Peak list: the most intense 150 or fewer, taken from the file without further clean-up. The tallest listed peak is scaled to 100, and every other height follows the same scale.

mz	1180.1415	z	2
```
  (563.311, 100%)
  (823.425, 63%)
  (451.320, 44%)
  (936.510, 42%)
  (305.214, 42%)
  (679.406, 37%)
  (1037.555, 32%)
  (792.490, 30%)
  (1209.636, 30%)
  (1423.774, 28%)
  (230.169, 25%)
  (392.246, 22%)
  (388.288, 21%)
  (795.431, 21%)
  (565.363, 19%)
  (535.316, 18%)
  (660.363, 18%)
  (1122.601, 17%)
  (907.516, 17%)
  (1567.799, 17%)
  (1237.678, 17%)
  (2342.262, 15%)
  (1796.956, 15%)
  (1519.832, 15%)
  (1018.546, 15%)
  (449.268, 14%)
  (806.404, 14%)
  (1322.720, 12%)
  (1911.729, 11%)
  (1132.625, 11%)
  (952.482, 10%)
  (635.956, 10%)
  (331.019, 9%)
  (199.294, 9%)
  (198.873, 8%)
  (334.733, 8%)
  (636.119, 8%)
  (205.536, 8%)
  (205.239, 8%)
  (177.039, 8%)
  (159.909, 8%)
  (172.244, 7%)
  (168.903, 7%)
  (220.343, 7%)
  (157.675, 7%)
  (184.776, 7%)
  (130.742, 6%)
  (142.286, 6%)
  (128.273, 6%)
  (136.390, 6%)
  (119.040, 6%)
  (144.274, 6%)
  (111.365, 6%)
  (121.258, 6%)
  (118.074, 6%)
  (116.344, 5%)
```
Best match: (+304.21)-SGNPYITLSSQDINNK(+304.21)
Posterior probability: 99%
Modified residues: a TMTpro tag on the N-terminus and a TMTpro tag on K16
Monoisotopic mass: 2358.2676 Da
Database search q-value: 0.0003
Precursor neutral mass: 2358.268 Da
Fragment matches: 451.320 [y1]; 565.363 [y2]; 679.406 [y3]; 792.490 [y4]; 907.516 [y5]; 1122.601 [y7]; 1209.636 [y8]; 1322.720 [y9]; 1423.774 [y10]; 1796.956 [y13]; 392.246 [b1]; 449.268 [b2]; 563.311 [b3]; 660.363 [b4]; 823.425 [b5]; 936.510 [b6]; 1037.555 [b7]; 1237.678 [b9]; 1567.799 [b12]; 1018.546 [y6-NH3]; 1519.832 [y11-NH3]; 806.404 [b5-NH3]; 1132.625 [b8-H2O]; 535.316 [a3]; 795.431 [a5]; 305.214 [intact tag]

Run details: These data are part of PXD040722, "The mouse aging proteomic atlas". The sample was sourced from Mus musculus. The enzyme used for digestion was trypsin. MS/MS acquired on Orbitrap Fusion Lumos.